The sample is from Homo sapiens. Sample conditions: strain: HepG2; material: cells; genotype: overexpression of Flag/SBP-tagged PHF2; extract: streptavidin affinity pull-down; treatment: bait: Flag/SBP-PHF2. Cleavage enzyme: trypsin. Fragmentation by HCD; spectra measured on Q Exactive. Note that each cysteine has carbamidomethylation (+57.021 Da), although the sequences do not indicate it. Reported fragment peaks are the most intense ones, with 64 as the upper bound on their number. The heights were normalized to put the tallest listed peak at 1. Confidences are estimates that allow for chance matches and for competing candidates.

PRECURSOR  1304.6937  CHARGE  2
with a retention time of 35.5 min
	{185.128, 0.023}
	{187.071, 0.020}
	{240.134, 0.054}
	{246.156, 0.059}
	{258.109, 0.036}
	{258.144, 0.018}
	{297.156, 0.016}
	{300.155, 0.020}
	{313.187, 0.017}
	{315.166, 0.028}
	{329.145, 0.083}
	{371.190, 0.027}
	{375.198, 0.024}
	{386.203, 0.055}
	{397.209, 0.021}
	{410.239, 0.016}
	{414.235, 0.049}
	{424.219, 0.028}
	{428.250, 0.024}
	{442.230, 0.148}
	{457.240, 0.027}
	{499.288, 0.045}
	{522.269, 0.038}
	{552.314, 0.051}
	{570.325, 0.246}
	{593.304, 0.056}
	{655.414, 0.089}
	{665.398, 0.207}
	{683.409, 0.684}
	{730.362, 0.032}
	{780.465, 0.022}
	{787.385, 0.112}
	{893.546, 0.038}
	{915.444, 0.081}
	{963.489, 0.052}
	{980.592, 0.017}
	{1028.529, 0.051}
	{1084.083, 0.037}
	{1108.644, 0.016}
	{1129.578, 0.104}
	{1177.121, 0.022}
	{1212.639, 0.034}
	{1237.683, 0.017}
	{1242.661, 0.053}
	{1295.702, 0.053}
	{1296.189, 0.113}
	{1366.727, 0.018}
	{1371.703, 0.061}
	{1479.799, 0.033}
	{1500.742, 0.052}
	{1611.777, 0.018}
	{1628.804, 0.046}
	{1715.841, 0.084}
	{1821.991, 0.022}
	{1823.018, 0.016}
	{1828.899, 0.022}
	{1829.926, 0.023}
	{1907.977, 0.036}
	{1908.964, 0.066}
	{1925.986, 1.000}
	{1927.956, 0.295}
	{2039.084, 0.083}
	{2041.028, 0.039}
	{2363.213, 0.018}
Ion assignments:
246.156	y2+ +AR
375.198	y3+ +E
522.269	y4+ +F
593.304	y5+ +A
730.362	y6+ +H
787.385	y7+ +G
915.444	y8+ +Q
1028.529	y9+ +L
1129.578	y10+ +T
1242.661	y11+ +I
1371.703	y12+ +E
1500.742	y13+ +E
1628.804	y14+ +Q
1715.841	y15+ +S
1828.899	y16+ +L
1925.986	y17+ +P
963.489	y17++
2039.084	y18+ +I
1084.083	y19++ +K
1177.121	y21++ +GE
1212.639	y22++ +A
185.128	b2+ +IA
313.187	b4+ +AG
442.230	b5+ +E
570.325	b6+ +K
683.409	b7+ +I
780.465	b8+ +P
893.546	b9+ +L
980.592	b10+ +S
1108.644	b11+ +Q
1237.683	b12+ +E
1366.727	b13+ +E
1479.799	b14+ +I
1821.991	b17+ +TLQ
2363.213	b22+
1611.777	y14-NH3+
1907.977	y17-H2O+
1908.964	y17-NH3+
424.219	b5-H2O+
552.314	b6-H2O+
665.398	b7-H2O+
414.235	a5+
655.414	a7+
1295.702	precursor-H2O++
1296.189	precursor-NH3++
187.071	int(GE)
240.134	int(EK-H2O)
258.109	int(QE)
258.144	int(EK)
297.156	int(GEK-H2O)
315.166	int(GEK)
329.145	int(AAGE)
386.203	int(AGEK)
428.250	int(GEKI)
Match: IAAGEKIPLSQEEITLQGHAFEAR, 99%
Modifications: none
Calculated mass: 2607.3657 Da
Protein: Methylcrotonoyl-CoA carboxylase subunit alpha, mitochondrial (MCCC1, Q96RQ3)
Position in protein: 362-385
Species: Homo sapiens
Precursor neutral mass: 2607.373 Da
Residues the ladder does not order: I1-A2, A23-R24